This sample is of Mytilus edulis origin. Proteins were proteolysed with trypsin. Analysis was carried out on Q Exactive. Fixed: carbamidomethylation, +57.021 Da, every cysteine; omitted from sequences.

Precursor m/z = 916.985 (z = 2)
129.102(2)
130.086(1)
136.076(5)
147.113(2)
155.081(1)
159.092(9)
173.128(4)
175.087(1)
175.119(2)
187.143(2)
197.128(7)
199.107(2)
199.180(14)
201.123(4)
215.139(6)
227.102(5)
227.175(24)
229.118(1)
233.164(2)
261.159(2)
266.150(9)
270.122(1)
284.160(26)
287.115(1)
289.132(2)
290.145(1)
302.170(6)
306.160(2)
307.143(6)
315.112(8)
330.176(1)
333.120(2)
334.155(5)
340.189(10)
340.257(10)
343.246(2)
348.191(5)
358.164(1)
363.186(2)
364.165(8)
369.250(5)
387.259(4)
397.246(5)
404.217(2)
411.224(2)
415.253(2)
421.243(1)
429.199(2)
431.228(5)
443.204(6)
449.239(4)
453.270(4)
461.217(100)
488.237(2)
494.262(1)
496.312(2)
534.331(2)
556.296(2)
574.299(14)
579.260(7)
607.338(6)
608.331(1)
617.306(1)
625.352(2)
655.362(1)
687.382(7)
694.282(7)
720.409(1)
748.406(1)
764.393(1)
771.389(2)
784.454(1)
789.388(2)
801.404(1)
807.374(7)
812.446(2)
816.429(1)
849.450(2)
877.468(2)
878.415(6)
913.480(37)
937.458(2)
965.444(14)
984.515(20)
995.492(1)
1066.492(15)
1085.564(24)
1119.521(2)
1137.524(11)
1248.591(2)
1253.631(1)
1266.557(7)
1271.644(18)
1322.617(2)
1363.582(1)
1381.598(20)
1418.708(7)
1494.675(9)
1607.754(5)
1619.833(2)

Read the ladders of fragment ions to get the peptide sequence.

The precursor ion at m/z 916.985 carries charge 2+, so its neutral mass is 1831.955 Da.

y-ion series, C-terminus onward, starting at 19.018 (water plus a proton):
y1 147.113: +128.095 = K
y2 307.143: +160.030 = C(+57.02)
y3 364.165: +57.022 = G
y4 461.217: +97.052 = P
y5 574.299: +113.082 = L/I
y6 687.382: +113.083 = L/I
y7 816.429: +129.047 = E
y8 913.480: +97.051 = P
y9 984.515: +71.035 = A
y10 1085.564: +101.049 = T
y11 1271.644: +186.080 = W
y12 1418.708: +147.064 = F
Beyond the last y ion, up to the whole peptide (MH+): 414.25 = residues not identified by this step

Starting from a proton (1.007), the b series reads from the N-terminus:
b2 215.139: +214.132 = maybe L/I + T; order not shown
b3 302.170: +87.031 = S
b4 415.253: +113.083 = L/I
b6 748.406: +333.153 = maybe F + W; order not shown
b7 849.450: +101.044 = T

The steps fix <214.132>SLFWTAPELLPGCK, where a mass stands for residues that they leave open. Any L could be I.

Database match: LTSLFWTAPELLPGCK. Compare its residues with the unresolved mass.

214.132: LT, 214.132 by calculation
Its calculated mass is 1831.954 Da, and the precursor gives 1831.955.

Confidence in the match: high, 99%
Explained peaks: y_1-H2O 129.102, y_1-NH3 130.086, y_1 147.113, int. PG 155.081, immonium W 159.092, int. SL-CO 173.128, a_2 187.143, b_2-H2O 197.128, int. PE-CO 199.107, int. SL 201.123, b_2 215.139, int. PE 227.102, int. LF-CO 233.164, int. LF 261.159, b_3-H2O 284.160, y_2-H2O 289.132, b_3 302.170, int. FW-CO 306.160, y_2 307.143, int. PGC 315.112, int. FW 334.155, int. PEL 340.189, int. SLF 348.191, y_3 364.165, a_4 387.259, b_4-H2O 397.246, int. APEL 411.224, b_4 415.253, y_4-H2O 443.204, int. TSLF 449.239, int. PELL 453.270, y_4 461.217, y_5 574.299, y_6 687.382, a_6 720.409, b_6 748.406, y_14-NH3^2 801.404, y_7 816.429, b_7 849.450, y_8 913.480, y_9 984.515, y_10 1085.564, y_11-H2O 1253.631, y_11 1271.644, y_12 1418.708
Another precursor seems to contribute: ILLLDEATSALDSESEK [z=2] - b_2 227.175, b_3 340.257, y_3 363.186, y_5 579.260, y_7 807.374, y_8 878.415, y_9 965.444, y_10 1066.492, y_11 1137.524, y_13 1381.598, y_14 1494.675, y_15 1607.754